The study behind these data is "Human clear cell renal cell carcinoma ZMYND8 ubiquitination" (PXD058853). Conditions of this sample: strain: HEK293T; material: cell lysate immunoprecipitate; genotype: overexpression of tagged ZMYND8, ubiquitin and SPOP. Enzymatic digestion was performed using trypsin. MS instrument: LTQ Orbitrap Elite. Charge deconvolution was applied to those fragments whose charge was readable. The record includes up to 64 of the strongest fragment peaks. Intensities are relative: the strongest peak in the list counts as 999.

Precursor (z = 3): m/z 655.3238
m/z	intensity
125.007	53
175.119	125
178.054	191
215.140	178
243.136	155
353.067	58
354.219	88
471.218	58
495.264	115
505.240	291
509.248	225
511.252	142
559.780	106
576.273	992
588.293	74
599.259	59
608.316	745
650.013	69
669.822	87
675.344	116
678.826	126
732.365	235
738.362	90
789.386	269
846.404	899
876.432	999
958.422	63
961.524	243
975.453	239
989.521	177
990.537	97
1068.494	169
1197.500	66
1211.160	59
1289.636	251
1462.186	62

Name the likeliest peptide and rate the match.
1. SQGHVVPGGGLEGGGVASQDR: 99%

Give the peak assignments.
b10+ 876.432; y5+ 576.273; y9+ 846.404; b6+ 608.316; y4+ 505.240; y8+ 789.386; b15+ 1289.636; a11+ 961.524; y10+ 975.453; y7+ 732.365; b5+ 509.248; int LE-CO 215.140; b11+ 989.521; int LE 243.136; int PGGGLE 511.252; y15++ 678.826; y1+ 175.119; y6+ 675.344; b11++ 495.264; b12++ 559.780; y15-H2O++ 669.822; b13++ 588.293; y10-NH3+ 958.422

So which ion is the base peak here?
m/z 876.432 = b10+; the first 10 residues (SQGHVVPGGG), charge 1+.

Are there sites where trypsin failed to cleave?
Missed cleavages: none.

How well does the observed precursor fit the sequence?
The error is -0.6 ppm, given a calculated m/z of 655.3242.